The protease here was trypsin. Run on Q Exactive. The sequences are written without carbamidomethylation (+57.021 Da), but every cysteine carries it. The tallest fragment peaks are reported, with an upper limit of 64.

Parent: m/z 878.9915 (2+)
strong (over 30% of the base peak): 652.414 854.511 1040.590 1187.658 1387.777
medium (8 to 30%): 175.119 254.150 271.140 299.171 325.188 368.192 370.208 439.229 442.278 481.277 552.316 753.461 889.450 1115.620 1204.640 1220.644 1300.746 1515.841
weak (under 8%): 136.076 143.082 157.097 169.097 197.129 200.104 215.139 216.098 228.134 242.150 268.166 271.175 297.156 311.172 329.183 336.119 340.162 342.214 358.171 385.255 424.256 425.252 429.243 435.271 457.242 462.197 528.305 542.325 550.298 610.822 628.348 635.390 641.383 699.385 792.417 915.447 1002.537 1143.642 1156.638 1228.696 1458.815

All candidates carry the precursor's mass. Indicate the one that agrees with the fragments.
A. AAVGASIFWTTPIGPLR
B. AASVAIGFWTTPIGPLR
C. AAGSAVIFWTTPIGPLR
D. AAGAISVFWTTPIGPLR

(A)
Ion matches (b and y): 17 for A, 10 for B, 13 for C and 11 for D.

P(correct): 0.99
Assignments:
y10: 1187.66
y9: 1040.59
y8: 854.51
y6: 652.41
y12: 1387.78
y7: 753.46
y11: 1300.75
b4: 299.17
y14: 1515.84
y1: 175.12
b6-H2O: 439.23
b7-H2O: 552.32
y4: 442.28
b5: 370.21
a5: 342.21
b6: 457.24
y13: 1458.82
b2: 143.08
y6-NH3: 635.39
GAS internal: 216.10
AVG internal: 228.13
b3: 242.15
y2-NH3: 271.18
y3: 385.26
a6: 429.24
GASI internal: 329.18
y4-NH3: 425.25
PIG internal: 268.17
VG internal: 157.10
b8-H2O: 699.39